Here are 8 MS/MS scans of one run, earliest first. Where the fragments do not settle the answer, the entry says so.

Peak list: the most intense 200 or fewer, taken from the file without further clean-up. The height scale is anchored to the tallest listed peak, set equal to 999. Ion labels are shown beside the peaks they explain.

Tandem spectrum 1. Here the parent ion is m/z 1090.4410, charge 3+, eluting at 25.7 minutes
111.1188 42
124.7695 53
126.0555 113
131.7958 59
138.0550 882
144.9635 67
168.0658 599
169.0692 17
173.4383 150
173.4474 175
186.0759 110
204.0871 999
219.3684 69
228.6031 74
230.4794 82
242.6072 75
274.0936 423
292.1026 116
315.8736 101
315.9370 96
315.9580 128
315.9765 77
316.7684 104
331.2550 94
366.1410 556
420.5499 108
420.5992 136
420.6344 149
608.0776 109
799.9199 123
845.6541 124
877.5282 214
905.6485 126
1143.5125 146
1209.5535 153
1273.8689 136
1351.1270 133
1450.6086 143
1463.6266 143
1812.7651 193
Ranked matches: no confident match

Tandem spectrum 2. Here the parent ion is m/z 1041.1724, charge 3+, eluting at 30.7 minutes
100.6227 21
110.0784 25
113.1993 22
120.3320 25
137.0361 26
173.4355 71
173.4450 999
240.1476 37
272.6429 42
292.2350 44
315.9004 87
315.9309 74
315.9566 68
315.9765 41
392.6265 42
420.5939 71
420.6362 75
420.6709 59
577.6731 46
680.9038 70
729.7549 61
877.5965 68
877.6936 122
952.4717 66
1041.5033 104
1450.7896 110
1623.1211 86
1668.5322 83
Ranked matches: none found

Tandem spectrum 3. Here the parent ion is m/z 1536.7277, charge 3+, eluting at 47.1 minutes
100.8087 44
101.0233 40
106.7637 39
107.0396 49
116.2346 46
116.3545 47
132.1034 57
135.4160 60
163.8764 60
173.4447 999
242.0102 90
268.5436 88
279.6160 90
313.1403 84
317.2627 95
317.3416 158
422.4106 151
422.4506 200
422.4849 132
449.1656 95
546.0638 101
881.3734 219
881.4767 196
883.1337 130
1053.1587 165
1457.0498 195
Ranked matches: no reliable match

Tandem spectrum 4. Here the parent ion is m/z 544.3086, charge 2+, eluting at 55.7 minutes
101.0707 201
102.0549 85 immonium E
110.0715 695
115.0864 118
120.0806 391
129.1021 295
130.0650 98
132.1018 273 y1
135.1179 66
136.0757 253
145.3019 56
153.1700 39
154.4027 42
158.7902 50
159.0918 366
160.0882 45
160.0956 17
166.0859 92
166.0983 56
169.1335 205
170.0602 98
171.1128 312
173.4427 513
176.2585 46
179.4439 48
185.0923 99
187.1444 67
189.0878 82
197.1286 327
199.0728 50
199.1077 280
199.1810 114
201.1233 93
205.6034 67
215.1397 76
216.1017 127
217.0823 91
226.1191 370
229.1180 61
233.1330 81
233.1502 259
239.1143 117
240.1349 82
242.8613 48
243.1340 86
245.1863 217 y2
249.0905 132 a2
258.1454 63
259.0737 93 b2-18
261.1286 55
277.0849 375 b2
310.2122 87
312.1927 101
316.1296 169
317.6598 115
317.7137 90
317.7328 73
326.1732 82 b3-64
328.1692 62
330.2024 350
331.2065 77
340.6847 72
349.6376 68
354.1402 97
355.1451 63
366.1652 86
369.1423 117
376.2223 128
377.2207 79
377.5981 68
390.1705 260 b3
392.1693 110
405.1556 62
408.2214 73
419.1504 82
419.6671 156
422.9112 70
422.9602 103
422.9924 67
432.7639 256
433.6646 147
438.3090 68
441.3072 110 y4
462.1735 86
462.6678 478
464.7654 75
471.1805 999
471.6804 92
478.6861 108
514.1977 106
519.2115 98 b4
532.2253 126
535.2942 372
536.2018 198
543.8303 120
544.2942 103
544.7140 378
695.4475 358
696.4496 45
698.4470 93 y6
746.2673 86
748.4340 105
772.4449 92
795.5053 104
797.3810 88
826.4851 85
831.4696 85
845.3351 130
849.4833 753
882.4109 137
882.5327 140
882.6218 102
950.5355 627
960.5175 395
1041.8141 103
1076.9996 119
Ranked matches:
1. M[Oxidation]ELEKPVLI	0.90
Mods: oxidation on M1

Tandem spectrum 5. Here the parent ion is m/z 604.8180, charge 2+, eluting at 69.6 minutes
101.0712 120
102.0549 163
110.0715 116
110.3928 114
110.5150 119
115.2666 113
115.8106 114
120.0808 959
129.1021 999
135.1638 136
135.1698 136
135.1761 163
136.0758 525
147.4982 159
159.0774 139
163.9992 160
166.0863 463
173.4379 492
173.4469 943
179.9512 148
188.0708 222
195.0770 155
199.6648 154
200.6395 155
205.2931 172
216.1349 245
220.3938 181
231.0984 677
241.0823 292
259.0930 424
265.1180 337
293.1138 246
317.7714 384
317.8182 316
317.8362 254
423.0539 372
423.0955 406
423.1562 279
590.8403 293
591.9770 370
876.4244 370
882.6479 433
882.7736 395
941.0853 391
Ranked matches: unassigned

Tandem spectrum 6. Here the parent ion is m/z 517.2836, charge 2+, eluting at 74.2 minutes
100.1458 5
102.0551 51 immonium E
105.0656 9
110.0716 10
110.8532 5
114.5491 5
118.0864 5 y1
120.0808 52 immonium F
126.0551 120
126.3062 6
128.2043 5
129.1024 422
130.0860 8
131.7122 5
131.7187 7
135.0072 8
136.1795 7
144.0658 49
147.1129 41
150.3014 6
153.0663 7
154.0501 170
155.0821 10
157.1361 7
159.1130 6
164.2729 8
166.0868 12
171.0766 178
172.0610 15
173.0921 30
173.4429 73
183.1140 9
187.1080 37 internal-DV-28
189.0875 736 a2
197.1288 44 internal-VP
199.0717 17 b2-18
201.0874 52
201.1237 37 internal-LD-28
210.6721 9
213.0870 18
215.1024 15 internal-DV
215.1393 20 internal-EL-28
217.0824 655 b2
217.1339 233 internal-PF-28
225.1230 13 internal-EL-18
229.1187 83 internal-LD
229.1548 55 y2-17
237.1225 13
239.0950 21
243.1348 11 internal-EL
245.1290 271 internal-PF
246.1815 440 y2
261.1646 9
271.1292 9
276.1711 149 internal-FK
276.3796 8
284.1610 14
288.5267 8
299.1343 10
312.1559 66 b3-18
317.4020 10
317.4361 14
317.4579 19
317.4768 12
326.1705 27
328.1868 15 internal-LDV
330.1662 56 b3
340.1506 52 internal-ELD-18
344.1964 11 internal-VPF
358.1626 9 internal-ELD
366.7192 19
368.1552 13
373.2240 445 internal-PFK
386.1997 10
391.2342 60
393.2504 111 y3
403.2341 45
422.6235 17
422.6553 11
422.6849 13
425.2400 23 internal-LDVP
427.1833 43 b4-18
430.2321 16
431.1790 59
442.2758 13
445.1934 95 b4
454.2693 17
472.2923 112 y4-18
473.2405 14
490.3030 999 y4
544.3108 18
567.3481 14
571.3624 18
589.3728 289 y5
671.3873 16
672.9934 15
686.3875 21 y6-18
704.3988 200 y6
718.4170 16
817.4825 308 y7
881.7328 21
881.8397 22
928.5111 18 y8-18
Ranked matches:
1. SELDVPFKV	0.99
Mods: none

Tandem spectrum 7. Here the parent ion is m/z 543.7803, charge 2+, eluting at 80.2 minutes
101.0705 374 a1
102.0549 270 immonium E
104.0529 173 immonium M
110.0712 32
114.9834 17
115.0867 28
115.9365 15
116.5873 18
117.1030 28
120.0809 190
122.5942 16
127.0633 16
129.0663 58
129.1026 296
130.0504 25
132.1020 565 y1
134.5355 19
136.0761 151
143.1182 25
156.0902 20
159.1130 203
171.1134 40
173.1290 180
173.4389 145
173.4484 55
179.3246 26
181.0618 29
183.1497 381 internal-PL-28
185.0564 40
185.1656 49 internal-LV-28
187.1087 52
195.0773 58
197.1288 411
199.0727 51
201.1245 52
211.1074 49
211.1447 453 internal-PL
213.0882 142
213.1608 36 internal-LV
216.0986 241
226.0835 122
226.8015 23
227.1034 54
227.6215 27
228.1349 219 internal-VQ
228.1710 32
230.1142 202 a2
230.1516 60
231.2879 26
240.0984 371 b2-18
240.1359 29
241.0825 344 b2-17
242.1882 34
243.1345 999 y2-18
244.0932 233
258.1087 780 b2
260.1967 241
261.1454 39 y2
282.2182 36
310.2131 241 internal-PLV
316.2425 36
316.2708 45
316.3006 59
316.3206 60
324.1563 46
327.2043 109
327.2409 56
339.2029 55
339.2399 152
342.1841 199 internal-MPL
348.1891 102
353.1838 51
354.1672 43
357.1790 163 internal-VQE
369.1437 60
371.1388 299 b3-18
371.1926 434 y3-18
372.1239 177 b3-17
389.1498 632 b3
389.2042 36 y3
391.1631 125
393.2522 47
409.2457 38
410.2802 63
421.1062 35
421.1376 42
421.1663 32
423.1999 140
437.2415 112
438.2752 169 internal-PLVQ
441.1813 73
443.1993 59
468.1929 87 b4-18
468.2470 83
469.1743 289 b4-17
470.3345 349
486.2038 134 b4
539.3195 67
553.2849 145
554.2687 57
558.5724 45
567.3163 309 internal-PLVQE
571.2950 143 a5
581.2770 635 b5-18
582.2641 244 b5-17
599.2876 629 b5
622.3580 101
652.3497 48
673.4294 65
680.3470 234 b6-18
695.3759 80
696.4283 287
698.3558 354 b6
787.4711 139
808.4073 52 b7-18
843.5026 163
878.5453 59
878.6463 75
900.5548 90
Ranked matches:
1. QEMPLVQEL	0.99
Mods: none
Likely co-fragmented peptide: NEFPEPIKL (2+, m/z 543.80): 244.0932 b2; 260.1967 y2; 391.1631 b3; 470.3345 y4; 696.4283 y6; 843.5026 y7

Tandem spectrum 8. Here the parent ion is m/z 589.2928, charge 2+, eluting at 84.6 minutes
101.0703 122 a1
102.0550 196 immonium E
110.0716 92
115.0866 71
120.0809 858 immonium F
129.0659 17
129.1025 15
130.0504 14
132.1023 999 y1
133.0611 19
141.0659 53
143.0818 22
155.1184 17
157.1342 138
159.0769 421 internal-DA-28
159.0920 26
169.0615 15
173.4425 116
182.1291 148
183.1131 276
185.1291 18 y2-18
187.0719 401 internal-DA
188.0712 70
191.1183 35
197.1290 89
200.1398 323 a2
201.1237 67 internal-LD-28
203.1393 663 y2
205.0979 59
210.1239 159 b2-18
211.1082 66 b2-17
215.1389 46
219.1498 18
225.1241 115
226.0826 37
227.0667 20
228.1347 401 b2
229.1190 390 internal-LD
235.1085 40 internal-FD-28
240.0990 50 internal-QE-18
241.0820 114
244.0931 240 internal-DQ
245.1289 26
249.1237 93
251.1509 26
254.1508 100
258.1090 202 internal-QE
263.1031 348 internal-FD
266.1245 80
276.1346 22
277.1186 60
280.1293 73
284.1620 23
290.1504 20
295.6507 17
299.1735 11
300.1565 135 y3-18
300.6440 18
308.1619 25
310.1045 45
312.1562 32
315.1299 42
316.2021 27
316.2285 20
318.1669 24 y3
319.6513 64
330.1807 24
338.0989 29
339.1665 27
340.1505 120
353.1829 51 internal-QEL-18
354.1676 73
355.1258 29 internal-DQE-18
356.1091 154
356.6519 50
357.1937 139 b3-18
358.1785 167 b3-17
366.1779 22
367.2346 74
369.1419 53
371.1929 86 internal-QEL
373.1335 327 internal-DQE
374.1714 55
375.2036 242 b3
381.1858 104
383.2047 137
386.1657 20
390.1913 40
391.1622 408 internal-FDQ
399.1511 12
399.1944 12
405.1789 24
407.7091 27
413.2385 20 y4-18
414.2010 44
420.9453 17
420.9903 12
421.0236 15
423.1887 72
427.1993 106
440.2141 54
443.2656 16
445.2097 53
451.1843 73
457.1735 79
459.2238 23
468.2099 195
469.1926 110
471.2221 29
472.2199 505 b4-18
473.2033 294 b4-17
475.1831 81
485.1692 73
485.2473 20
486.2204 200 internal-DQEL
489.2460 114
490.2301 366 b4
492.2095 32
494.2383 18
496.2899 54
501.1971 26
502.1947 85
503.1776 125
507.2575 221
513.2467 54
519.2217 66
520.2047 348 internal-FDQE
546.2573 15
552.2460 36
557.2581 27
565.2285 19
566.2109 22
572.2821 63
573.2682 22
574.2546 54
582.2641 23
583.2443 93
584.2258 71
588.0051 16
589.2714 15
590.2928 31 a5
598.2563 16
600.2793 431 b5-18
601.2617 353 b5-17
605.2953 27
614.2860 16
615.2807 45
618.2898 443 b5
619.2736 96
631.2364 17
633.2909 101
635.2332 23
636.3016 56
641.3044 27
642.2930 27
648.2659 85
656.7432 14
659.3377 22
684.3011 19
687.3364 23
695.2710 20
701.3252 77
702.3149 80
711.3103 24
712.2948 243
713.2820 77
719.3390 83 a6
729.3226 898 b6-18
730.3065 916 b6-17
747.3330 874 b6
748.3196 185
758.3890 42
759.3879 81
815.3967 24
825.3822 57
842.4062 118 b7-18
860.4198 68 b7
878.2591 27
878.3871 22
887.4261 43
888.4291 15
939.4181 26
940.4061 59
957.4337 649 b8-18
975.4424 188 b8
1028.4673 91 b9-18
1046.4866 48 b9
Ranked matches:
1. QVFDQELDAL	0.99
Mods: none
Likely co-fragmented peptide: AAFEFDIHQV (2+, m/z 588.79): 143.0818 b2; 290.1504 b3; 383.2047 y3; 496.2899 y4; 758.3890 y6; 887.4261 y7

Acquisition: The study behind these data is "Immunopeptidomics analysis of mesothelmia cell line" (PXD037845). Species: Homo sapiens. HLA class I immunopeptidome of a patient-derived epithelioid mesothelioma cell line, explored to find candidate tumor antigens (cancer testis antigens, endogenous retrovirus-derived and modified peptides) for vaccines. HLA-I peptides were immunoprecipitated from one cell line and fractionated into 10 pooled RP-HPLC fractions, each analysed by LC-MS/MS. No enzymatic digestion preceded the measurement of these peptides. Mass spectrometer used: Orbitrap Fusion.